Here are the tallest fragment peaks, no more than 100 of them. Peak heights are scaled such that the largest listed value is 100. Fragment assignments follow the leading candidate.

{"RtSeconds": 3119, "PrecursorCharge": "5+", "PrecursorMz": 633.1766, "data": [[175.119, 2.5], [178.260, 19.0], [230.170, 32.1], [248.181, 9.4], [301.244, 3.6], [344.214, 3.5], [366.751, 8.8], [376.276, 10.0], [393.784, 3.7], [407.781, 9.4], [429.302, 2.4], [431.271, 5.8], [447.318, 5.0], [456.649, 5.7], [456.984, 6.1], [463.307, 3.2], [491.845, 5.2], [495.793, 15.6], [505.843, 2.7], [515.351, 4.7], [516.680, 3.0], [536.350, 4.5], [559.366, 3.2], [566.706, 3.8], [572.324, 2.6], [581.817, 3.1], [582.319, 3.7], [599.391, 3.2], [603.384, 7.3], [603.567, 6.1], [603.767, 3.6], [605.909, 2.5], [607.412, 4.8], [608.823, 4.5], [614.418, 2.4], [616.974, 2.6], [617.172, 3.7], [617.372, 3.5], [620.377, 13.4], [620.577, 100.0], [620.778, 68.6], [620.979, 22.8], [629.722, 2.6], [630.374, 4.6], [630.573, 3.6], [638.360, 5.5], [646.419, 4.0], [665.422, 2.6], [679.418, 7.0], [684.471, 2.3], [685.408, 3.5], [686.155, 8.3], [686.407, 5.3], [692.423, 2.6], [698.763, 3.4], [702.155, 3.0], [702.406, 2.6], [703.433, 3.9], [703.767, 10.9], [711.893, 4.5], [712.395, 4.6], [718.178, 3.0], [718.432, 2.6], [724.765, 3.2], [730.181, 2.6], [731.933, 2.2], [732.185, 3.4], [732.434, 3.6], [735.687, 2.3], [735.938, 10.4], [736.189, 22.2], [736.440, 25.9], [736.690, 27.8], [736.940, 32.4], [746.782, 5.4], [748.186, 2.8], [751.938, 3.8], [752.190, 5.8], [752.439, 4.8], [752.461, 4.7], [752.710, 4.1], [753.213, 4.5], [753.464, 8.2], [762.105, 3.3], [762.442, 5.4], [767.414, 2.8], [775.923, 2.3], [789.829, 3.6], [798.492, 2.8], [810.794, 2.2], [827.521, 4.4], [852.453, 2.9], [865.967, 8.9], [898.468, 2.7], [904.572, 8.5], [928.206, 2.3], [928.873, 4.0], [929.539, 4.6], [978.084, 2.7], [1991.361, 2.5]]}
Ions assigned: 376.276 [y1]; 366.751 [y4++]; 431.271 [y5++]; 495.793 [y6++]; 581.817 [y8++]; 638.360 [y9++]; 711.893 [y10++]; 775.923 [y11++]; 344.214 [b1]; 407.781 [b3++]; 505.843 [b5++]; 684.471 [b6++]; 456.649 [b6+++]; 629.722 [b10+++]; 724.765 [b13+++]; 810.794 [b15+++]; 929.539 [b18+++]; 515.351 [y2-NH3]; 614.418 [y3-NH3]; 767.414 [y11-NH3++]; 429.302 [a2]; 620.377 [precursor-CH4SO^5]; 230.170 [tag ion]; 456.984 [b6+++ M+1]; 582.319 [y8++ M+1]; 712.395 [y10++ M+1]
Peptide call: [+229.1629]-NLK[+229.1629]PVK[+229.1629]PM[+15.9949]QFLGDEETVRK[+229.1629], probability 0.90
Modifications: a TMT 6/10/11-plex tag on the N-terminus, a TMT 6/10/11-plex tag on K3, a TMT 6/10/11-plex tag on K6, oxidation on M8 and a TMT 6/10/11-plex tag on K19
Monoisotopic mass: 3160.8454 Da
Bonds covered: 12 of 18
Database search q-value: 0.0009
Neutral mass: 3160.847 Da
Order not fixed by the main ion series: L2-K3, P4-V5, P7-M8, G12-D13, T16-R18

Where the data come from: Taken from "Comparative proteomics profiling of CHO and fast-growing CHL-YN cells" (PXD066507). Derived from Cricetulus griseus. Recorded for this sample: tmt channels: CHO-K1-IgG cells, CHL-YN-IgG cells, lung tissue (triplicates); fraction: 23. Peptides were produced with trypsin as the protease. The spectra come from Orbitrap Fusion Lumos, and fragmentation was by HCD.